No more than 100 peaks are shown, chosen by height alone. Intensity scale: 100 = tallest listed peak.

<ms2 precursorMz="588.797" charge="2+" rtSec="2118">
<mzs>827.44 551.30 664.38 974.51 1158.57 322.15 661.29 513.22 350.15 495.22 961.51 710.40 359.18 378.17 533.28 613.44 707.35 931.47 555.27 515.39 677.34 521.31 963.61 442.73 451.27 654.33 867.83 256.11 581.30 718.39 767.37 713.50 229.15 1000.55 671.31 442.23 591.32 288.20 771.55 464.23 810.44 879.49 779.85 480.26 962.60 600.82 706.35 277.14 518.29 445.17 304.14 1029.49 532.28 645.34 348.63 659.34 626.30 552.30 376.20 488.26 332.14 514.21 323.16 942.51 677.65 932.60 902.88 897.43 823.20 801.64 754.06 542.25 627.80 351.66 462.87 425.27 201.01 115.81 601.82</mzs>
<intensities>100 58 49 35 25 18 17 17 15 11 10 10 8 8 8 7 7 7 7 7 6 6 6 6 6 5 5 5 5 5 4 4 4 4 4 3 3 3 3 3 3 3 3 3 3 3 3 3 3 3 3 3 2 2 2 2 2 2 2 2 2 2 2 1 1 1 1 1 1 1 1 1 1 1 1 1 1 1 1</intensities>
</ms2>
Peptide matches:
#1 W[+15.9949]FYIASAFR (high, 90%)
Mods: oxidation on W1
Molecular formula: C59H77N13O13
Monoisotopic mass: 1175.5764 Da
Neutral mass: 1175.579 Da
Matched peaks: 322.15 = a(2), 332.14 = b(2)-H2O, 350.15 = b(2), 376.20 = y(3)-NH3, 480.26 = y(4), 513.22 = b(3), 533.28 = y(5)-H2O, 551.30 = y(5), 552.30 = y(5) M+1, 626.30 = b(4), 664.38 = y(6), 827.44 = y(7), 974.51 = y(8)

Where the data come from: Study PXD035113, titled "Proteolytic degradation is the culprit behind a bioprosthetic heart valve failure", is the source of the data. The material is from Homo sapiens. The sample was digested using trypsin. Instrument of acquisition: maXis.